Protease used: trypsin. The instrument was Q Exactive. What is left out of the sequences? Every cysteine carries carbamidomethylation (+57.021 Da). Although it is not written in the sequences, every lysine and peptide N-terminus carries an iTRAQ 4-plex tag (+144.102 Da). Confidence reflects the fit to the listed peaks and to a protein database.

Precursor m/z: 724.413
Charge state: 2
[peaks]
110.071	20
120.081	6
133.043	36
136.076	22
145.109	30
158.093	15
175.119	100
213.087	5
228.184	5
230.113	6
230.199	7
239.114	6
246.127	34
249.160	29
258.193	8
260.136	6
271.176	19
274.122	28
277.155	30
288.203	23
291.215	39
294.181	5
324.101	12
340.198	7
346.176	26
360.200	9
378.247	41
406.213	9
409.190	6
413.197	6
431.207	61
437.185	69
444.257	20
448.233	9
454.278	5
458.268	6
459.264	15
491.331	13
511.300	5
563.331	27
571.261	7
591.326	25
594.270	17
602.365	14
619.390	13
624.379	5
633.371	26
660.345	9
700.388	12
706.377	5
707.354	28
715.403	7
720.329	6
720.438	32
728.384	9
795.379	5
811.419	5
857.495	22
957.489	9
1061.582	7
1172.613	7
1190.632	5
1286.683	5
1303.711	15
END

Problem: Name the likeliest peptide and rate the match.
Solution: LEGFHTQISK (secure)

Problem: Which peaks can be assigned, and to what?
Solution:
  291.215 y1
  378.247 y2
  491.331 y3
  619.390 y4
  720.438 y5
  857.495 y6
  1061.582 y8
  1190.632 y9
  258.193 b1
  444.257 b3
  591.326 b4
  728.384 b5
  957.489 b7
  602.365 y4-NH3
  1172.613 y9-H2O
  811.419 b6-H2O
  406.213 b6-H2O++
  230.199 a1
  563.331 a4
  700.388 a5
  715.403 parent-H2O++
  110.071 Imm-H
  120.081 Imm-F
  145.109 cleaved tag

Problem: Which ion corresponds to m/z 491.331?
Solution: The ion at m/z 491.331 is y3, corresponding to the last 3 residues (ISK), charge 1+.

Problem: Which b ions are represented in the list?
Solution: b1, b3, b4, b5 and b7.